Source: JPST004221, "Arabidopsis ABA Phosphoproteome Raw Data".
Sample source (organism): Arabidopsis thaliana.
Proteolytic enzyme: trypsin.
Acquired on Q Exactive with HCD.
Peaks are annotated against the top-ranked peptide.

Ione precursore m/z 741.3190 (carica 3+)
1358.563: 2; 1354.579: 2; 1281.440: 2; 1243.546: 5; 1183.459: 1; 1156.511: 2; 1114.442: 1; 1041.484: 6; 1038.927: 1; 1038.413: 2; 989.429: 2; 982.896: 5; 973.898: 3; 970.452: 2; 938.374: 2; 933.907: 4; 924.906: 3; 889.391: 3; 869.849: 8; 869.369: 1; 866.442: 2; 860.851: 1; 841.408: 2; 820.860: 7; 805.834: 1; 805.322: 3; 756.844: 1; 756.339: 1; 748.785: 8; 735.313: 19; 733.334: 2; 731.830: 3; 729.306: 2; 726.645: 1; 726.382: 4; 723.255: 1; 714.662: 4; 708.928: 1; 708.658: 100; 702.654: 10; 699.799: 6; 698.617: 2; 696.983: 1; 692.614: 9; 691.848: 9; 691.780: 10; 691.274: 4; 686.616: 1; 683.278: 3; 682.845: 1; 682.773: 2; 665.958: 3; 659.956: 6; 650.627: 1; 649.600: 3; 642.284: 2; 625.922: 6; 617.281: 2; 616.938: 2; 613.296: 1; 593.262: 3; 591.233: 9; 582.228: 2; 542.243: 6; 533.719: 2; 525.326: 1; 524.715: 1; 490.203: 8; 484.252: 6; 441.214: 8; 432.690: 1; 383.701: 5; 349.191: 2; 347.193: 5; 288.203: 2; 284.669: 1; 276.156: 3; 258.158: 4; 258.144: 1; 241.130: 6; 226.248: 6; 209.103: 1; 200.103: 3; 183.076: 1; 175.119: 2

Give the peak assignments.
276.16 is y2 +EK | 347.19 is y3 +A | 484.25 is y4 +H | 613.30 is y5 +E | 726.38 is y6 +L | 841.41 is y7 +D | 970.45 is y8 +E | 1041.48 is y9 +A | 1156.51 is y10 +D | 1243.55 is y11 +S | 1358.56 is y12 +D | 982.90 is y17++ | 258.16 is b2 +TR | 284.67 is b5++ +PGR | 349.19 is b6++ +E | 432.69 is b7++ +S[Phospho] | 490.20 is b8++ +D | 533.72 is b9++ +S | 591.23 is b10++ +D | 691.27 is b12++ +AE | 748.79 is b13++ +D | 805.32 is b14++ +L | 869.85 is b15++ +E | 938.37 is b16++ +H | 973.90 is b17++ +A | 1038.41 is b18++ +E | 258.14 is y2-H2O | 933.91 is y17-H3PO4++ | 241.13 is b2-NH3 | 383.70 is b7-H3PO4++ | 441.21 is b8-H3PO4++ | 524.72 is b9-H2O++ | 542.24 is b10-H3PO4++ | 582.23 is b10-H2O++ | 642.28 is b12-H3PO4++ | 699.80 is b13-H3PO4++ | 756.34 is b14-H3PO4++ | 820.86 is b15-H3PO4++ | 860.85 is b15-H2O++ | 889.39 is b16-H3PO4++ | 924.91 is b17-H3PO4++ | 989.43 is b18-H3PO4++ | 708.66 is prec-H3PO4+++ | 735.31 is prec-H2O+++ | 209.10 is internal HA | 756.84 is b14-H3PO4++ isotope

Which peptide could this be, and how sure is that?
{"TRPGRES[Phospho]DSDAEDLEHAEK": 0.99}

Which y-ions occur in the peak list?
y2, y3, y4, y5, y6, y7, y8, y9, y10, y11, y12 and y17.

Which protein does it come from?
Inositol hexakisphosphate and diphosphoinositol-pentakisphosphate kinase VIP1 (VIP1, F4J8C6), residues 429 to 447 (not unique: other genes encoding it, 3).